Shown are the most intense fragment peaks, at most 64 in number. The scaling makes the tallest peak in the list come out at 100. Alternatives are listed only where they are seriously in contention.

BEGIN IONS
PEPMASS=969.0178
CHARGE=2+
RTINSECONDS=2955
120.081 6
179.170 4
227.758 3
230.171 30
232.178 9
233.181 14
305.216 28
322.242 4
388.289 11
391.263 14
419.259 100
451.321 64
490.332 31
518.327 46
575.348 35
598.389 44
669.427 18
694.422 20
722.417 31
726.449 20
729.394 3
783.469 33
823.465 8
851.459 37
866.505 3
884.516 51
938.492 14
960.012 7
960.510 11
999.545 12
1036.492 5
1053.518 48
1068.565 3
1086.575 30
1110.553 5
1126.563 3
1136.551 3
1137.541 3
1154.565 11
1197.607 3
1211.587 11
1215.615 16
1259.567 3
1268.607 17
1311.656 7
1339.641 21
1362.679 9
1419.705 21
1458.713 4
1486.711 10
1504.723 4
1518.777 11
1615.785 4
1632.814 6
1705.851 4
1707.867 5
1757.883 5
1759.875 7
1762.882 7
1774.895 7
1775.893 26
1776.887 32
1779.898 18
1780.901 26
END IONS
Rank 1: [TMTpro]-NVGFESDTGGAFK[TMTpro]
Posterior probability: 99%
Also possible: n/a
Elemental formula: C74[13C]14H135N17[15N]4O27 | Bonds covered: 12 of 12 | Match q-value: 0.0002 | Protein: Nuclear pore complex protein Nup50 (NUP50, Q9UKX7) | Location: 47-59 | Protein's organism: Homo sapiens | Observed mass: 1936.021 Da | Order taken from the database: none
Labelled peaks: 451.32: y1 | 598.39: y2 | 669.43: y3 | 726.45: y4 | 783.47: y5 | 884.52: y6 | 999.55: y7 | 1086.58: y8 | 1215.62: y9 | 1362.68: y10 | 1419.71: y11 | 1518.78: y12 | 419.26: b1 | 518.33: b2 | 575.35: b3 | 722.42: b4 | 851.46: b5 | 938.49: b6 | 1053.52: b7 | 1154.57: b8 | 1211.59: b9 | 1268.61: b10 | 1339.64: b11 | 1486.71: b12 | 866.51: y6-H2O | 1068.57: y8-H2O | 1197.61: y9-H2O | 1036.49: b7-NH3 | 1136.55: b8-H2O | 1137.54: b8-NH3 | 391.26: a1 | 490.33: a2 | 694.42: a4 | 823.47: a5 | 1311.66: a11 | 1458.71: a12 | 960.01: precursor-H2O++ | 960.51: precursor-NH3++ | 120.08: F immonium | 305.22: intact tag

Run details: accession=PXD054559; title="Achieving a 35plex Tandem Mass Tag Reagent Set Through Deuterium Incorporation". Species sampled: Homo sapiens. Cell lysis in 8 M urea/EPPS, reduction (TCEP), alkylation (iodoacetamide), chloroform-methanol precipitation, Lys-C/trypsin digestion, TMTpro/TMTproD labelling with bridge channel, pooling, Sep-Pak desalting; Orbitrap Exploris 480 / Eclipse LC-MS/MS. Recorded for this sample: material: cells. Protein cleavage by trypsin. Frag. method: HCD.